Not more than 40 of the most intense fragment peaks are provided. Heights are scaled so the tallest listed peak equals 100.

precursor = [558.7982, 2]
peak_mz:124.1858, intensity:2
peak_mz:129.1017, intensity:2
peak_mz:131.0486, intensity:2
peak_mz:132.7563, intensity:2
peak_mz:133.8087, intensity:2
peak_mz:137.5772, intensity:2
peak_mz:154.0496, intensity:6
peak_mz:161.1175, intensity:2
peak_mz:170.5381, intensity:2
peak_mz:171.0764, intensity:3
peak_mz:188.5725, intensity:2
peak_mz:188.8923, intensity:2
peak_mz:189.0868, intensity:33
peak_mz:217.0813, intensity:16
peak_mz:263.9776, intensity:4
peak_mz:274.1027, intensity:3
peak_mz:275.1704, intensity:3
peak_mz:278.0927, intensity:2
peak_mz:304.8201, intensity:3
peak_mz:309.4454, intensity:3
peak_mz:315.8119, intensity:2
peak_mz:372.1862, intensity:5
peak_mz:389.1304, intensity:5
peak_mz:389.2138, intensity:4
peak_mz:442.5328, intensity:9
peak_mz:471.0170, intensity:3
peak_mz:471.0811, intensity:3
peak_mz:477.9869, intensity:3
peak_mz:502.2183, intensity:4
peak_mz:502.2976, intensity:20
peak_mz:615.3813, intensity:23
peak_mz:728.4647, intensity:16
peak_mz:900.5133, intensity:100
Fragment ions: y(1)-H2O = 129.1017; a(2) = 189.0868; b(2) = 217.0813; b(3) = 274.1027; y(3) = 275.1704; y(4)-NH3 = 372.1862; b(4) = 389.1304; y(4) = 389.2138; b(5) = 502.2183; y(5) = 502.2976; y(6) = 615.3813; y(7) = 728.4647; y(9) = 900.5133
Interpretation: SEGDLLLNGAK
Probability correct: 0.99
Close rivals: none
Modifications: none | Theoretical neutral mass: 1115.5823 Da | Precursor error: -0.4 ppm | Cleavages seen: 7 of 10 | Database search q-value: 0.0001 | Observed mass: 1115.582 Da | Order taken from the database: S1-E2, G9-K11

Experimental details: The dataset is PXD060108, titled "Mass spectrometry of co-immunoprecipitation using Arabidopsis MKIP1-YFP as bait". Taxon: Arabidopsis thaliana. Soluble leaf proteins immunoprecipitated with anti-YFP µMACS beads; TCA precipitation, microwave trypsin digestion, optional Phoenix cleanup; nanoAcquity C18 90-min gradient, Q Exactive DDA top12 HCD; MaxQuant. Enzyme: trypsin. Instrument = Q Exactive. Charge deconvolution was applied to those fragments whose charge was readable.